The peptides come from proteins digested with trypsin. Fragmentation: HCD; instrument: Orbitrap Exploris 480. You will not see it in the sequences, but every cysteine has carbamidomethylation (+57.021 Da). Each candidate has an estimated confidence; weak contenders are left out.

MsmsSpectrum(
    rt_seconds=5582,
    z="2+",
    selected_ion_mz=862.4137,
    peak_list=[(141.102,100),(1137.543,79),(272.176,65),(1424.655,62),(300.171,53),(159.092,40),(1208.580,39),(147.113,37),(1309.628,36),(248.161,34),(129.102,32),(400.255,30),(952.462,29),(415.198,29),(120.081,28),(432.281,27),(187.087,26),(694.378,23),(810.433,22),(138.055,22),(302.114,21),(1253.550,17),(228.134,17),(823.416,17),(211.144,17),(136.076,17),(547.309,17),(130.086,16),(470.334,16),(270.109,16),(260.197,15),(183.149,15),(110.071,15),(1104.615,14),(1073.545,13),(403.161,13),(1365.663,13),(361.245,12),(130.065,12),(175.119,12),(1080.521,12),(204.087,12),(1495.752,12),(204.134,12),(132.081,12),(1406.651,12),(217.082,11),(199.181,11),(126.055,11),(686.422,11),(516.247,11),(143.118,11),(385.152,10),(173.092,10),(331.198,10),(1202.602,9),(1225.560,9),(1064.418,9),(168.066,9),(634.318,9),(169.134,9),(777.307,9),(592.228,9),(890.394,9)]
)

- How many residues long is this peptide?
  Its length is 15 residues.

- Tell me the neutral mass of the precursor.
  1722.813 Da [(m/z − 1.00728) × 2].

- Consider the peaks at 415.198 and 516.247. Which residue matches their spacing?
  They sit 101.049 apart, and that matches threonine (T) (residue mass 101.048).

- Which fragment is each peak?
  147.11 is y(1); 248.16 is y(2); 361.25 is y(3); 432.28 is y(4); 547.31 is y(5); 694.38 is y(6); 823.42 is y(7); 952.46 is y(8); 1080.52 is y(9); 1137.54 is y(10); 1208.58 is y(11); 1309.63 is y(12); 1424.66 is y(13); 300.17 is b(2); 415.20 is b(3); 516.25 is b(4); 129.10 is y(1)-H2O; 130.09 is y(1)-NH3; 1406.65 is y(13)-H2O; 272.18 is a(2); 173.09 is int TA; 217.08 is int DT; 302.11 is int WD; 385.15 is int WDT-H2O; 403.16 is int WDT; 120.08 is imm F; 159.09 is imm W

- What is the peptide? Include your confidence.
  LWDTAGQEEFDAITK (very high)

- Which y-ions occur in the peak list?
  y1, y2, y3, y4, y5, y6, y7, y8, y9, y10, y11, y12 and y13.

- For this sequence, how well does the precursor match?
  +1.6 ppm, based on a calculated m/z of 862.4123.

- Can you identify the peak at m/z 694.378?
  Ion y(6) is the peak at m/z 694.378: the last 6 residues (FDAITK), charge 1+.